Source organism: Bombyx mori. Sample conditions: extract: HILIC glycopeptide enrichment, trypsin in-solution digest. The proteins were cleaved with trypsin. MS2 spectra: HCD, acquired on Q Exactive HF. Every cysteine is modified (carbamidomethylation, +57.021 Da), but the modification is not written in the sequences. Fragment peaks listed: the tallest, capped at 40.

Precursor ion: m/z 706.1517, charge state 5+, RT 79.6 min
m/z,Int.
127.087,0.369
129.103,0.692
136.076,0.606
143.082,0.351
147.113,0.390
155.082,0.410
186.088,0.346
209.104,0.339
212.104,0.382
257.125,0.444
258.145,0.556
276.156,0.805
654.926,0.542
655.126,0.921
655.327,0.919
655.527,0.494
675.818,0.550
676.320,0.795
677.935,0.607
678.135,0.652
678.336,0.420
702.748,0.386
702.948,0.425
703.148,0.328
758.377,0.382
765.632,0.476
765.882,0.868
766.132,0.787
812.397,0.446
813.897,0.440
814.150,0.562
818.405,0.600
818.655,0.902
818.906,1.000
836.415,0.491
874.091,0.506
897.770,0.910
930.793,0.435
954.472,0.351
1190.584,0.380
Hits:
1. AAGGPGGPTAVANAYSTGRGGVATSHATAYGGPRPDEK (0.90)
Modified residues: none; Theoretical neutral mass: 3525.6985 Da; Mass error: +6.7 ppm; Explained intensity: 39%; Backbone bonds with an ion: 10 of 37; Protein's organism: Bombyx mori
Peaks accounted for:
- y(1)-H2O, 129.103
- imm. Y, 136.076
- b(2), 143.082
- y(1), 147.113
- internal AGG, 186.088
- internal GGP, 212.104
- b(4), 257.125
- y(2)-H2O, 258.145
- y(2), 276.156
- precursor-NH3^5, 702.748
- precursor-NH3^5+i, 702.948
- precursor-NH3^5+2i, 703.148
- y(24)^3, 812.397
- y(26)^3, 874.091
- y(27)^3, 897.770
- y(28)^3, 930.793
- y(29)^3, 954.472
- y(11), 1190.584